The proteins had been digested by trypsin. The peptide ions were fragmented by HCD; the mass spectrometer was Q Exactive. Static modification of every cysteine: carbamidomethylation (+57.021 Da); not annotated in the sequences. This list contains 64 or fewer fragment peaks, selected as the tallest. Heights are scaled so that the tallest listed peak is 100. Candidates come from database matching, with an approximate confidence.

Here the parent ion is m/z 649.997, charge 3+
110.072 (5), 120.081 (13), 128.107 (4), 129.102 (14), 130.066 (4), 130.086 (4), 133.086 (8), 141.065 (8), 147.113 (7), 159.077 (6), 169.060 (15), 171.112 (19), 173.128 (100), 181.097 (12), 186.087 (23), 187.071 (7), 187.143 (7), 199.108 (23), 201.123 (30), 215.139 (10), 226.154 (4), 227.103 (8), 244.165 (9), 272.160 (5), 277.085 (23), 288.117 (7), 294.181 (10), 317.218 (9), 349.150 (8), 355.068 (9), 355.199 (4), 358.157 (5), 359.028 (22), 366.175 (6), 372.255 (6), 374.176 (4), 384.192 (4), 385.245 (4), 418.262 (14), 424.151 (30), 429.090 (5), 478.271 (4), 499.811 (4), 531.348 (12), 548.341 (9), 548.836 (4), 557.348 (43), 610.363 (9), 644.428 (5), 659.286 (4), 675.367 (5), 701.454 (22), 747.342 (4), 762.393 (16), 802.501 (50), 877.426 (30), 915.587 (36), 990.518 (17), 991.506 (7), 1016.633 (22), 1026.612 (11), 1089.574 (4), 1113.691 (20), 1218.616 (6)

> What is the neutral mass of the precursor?
1946.969 Da, from (m/z − 1.00728) × 3.

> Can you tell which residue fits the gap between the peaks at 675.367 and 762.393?
gap=87.026; residue=serine (S); residue mass=87.032

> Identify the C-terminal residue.
K, that is, lysine.

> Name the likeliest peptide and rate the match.
1. SLADTLEEVLN(+0.98)SSTDKPK	0.99

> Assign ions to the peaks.
- 147.113: y1
- 244.165: y2
- 372.255: y3
- 675.367: y6
- 762.393: y7
- 877.426: y8
- 990.518: y9
- 1089.574: y10
- 1218.616: y11
- 201.123: b2
- 272.160: b3
- 129.102: y1-H2O
- 130.086: y1-NH3
- 226.154: y2-H2O
- 173.128: a2
- 288.117: int(ADT)
- 358.157: int(EEV)

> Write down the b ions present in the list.
b2 and b3.

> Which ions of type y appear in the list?
y1, y2, y3, y6, y7, y8, y9, y10 and y11.

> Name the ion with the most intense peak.
m/z 173.128 = a2; the first 2 residues (SL), charge 1+, minus CO.